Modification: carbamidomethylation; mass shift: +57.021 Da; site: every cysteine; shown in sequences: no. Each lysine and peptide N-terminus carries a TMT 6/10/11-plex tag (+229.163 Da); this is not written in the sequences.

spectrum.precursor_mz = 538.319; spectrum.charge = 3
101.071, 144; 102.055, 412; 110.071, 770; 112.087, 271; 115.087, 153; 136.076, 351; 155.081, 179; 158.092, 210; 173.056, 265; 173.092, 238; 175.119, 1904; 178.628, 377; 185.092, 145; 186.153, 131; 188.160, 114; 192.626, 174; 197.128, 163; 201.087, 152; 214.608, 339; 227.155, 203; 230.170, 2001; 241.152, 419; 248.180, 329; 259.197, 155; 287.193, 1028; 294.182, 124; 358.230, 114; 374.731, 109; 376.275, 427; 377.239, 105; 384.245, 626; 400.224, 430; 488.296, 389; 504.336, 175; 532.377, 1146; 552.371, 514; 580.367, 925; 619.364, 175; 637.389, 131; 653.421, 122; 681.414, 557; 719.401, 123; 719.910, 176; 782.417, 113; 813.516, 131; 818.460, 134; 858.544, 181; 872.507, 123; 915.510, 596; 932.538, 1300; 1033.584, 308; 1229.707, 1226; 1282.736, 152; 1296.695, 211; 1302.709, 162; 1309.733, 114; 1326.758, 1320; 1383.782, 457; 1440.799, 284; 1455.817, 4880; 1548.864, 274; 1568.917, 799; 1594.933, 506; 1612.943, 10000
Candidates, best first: {"GPPVTPSSEKR": 0.99}
Elemental formula: C65[13C]8H123N17[15N]2O21 | Matched intensity: 62% | Bonds covered: 7 of 10 | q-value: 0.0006 | Neutral mass: 1611.935 Da | Residues the ladder does not order: P3-V4, P6-S7, S8-E9
Fragment annotation:
102.055 Imm-E
112.087 Imm-R-NH3
158.092 y1-NH3
175.119 y1
230.170 whole tag
259.197 a1
287.193 b1
294.182 int PPV
374.731 y4²⁺
384.245 b2
532.377 y2
552.371 a4
580.367 b4
653.421 a5
681.414 b5
818.460 y5-NH3
915.510 y6-NH3
932.538 y6
1033.584 y7
1229.707 y9
1309.733 y10-NH3
1326.758 y10
1612.943 precursor

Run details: Organism of origin: Homo sapiens. Sample conditions: material: esophageal biopsy; multiplexed: Barrett's esophagus, paired adjacent normal and non-Barrett's control biopsies. Protease used: trypsin. Recorded on Q Exactive HF-X. The software merged each recognised isotope cluster into one peak at charge 1.